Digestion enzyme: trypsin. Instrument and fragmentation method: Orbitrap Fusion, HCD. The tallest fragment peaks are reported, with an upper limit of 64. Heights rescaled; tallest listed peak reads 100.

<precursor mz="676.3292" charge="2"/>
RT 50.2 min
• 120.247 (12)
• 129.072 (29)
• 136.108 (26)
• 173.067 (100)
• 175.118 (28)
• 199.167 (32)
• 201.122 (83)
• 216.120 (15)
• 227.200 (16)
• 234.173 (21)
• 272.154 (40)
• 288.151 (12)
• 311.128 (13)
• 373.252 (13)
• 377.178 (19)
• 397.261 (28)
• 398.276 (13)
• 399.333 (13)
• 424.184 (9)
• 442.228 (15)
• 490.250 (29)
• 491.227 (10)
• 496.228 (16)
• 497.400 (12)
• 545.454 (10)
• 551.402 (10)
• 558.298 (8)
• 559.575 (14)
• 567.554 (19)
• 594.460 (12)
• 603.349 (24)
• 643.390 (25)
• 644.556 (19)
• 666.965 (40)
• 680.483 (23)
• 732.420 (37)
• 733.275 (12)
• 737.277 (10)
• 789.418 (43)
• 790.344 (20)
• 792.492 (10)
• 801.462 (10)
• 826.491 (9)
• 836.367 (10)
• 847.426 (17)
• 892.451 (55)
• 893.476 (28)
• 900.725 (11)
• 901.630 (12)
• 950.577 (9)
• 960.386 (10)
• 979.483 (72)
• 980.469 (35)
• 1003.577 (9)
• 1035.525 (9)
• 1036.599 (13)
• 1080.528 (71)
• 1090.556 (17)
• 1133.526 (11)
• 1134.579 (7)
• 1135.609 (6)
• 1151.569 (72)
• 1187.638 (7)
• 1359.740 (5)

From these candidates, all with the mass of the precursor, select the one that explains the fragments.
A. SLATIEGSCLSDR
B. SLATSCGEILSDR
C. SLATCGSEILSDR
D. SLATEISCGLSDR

(B)
Ion matches (b and y): 8 for A, 11 for B, 9 for C and 8 for D.

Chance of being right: 99%
Assignments: 175.118 y1, 377.178 y3, 490.250 y4, 603.349 y5, 789.418 y7, 892.451 y8, 979.483 y9, 1080.528 y10, 1151.569 y11, 201.122 b2, 272.154 b3, 1133.526 y11-H2O, 442.228 b5-H2O